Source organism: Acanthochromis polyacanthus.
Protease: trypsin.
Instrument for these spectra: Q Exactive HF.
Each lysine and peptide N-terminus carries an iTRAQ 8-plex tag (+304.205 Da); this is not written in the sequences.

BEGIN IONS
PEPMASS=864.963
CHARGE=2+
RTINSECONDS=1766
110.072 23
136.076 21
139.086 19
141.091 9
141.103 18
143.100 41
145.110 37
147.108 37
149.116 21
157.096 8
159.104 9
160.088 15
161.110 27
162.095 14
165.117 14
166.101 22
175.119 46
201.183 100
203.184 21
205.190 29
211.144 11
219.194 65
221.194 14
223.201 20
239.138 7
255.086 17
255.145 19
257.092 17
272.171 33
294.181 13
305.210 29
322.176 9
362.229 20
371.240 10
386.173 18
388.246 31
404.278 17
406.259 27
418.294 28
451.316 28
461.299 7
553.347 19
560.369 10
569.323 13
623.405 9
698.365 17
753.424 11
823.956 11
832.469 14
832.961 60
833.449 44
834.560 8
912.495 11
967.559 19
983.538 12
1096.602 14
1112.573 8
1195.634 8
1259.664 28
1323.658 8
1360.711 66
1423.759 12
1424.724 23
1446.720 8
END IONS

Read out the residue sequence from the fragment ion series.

Precursor record: m/z 864.963 | charge 2+ | neutral mass 1727.911 Da.

y ions read from the C-terminal end; the starting point is water plus a proton (19.018):
y1 175.119: +156.101 = R
y2 272.171: +97.052 = P
y3 371.240: +99.069 = V
y 1323.658: +952.418 = a stretch of undetermined residues
Gap from the last y ion to MH+: 405.26 = T with the terminal +304.21

b series, read from the N-terminus, starting from a proton (1.007):
b1 406.259: +405.252 = T with the terminal +304.21
b2 569.323: +163.064 = Y
b3 698.365: +129.042 = E
b5 912.495: +214.130 = a gap that may be L/I + T (this step gives no order)
b6 983.538: +71.043 = A
b7 1112.573: +129.035 = E

Given the precursor mass, the b ion at 1112.573 and the y ion at 371.240 break bonds that are 246.11 apart: a gap that may be M(+15.99) + V (this step gives no order)

Reading, N- to C-terminus: TYE[214.130]AE[246.11]VPR (unresolved stretches are given as masses).

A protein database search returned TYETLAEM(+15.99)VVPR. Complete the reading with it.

TL accounts for the 214.130 gap (calc. 214.132).
M(+15.99)V accounts for the 246.11 gap (calc. 246.104).
Peptide mass: 1727.907 Da (calculated).

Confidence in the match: 99%
Fragment matches: 175.12 y1, 272.17 y2, 371.24 y3, 1323.66 y11, 406.26 b1, 569.32 b2, 698.37 b3, 912.50 b5, 983.54 b6, 1112.57 b7, 255.15 y2-NH3, 553.35 y5-CH4SO, 753.42 y7-CH4SO, 967.56 y9-CH4SO, 1096.60 y10-CH4SO, 1259.66 y11-CH4SO, 832.96 precursor-CH4SO²⁺, 136.08 Imm-Y, 305.21 tag ion